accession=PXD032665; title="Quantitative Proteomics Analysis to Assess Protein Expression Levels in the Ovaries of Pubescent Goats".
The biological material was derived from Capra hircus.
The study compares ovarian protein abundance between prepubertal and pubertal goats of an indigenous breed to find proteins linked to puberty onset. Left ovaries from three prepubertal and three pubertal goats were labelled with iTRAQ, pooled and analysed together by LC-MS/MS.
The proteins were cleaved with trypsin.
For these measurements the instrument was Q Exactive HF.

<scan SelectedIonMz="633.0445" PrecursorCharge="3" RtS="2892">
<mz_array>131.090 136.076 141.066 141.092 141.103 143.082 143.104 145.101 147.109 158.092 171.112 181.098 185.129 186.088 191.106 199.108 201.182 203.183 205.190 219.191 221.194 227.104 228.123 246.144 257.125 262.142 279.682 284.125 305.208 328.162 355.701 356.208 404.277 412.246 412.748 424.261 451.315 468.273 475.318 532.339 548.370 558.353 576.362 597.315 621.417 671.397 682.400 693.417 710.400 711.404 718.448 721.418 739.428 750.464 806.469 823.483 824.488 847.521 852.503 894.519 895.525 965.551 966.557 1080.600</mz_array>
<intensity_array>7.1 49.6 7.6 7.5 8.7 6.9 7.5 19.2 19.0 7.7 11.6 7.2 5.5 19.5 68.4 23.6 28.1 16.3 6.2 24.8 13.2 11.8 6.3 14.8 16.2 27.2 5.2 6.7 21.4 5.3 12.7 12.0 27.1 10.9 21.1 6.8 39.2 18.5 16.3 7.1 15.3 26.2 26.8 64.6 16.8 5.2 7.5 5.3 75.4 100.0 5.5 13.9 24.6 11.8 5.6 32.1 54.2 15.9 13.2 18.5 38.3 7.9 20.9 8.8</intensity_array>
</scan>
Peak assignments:
  451.315 y1 +K(itraq8)
  621.417 y3 +GL
  750.464 y4 +E
  847.521 y5 +P
  424.261 y5²⁺
  404.277 b1 +(itraq8)-V
  475.318 b2 +A
  576.362 b3 +T
  739.428 b4 +Y
  852.503 b5 +L
  558.353 b3-H2O
  721.418 b4-H2O
  548.370 a3
  136.076 imm. Y
  305.208 tag ion
Top candidate: (itraq8)-VATYLPTPEGLK(itraq8), 0.99
Modifications: an iTRAQ 8-plex tag on the N-terminus and an iTRAQ 8-plex tag on K12
Calculated mass: 1896.1182 Da
Precursor mass error: -3.4 ppm
Backbone bonds with an ion: 9 of 11
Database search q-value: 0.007
Order not fixed by the main ion series: P6-T7, G10-L11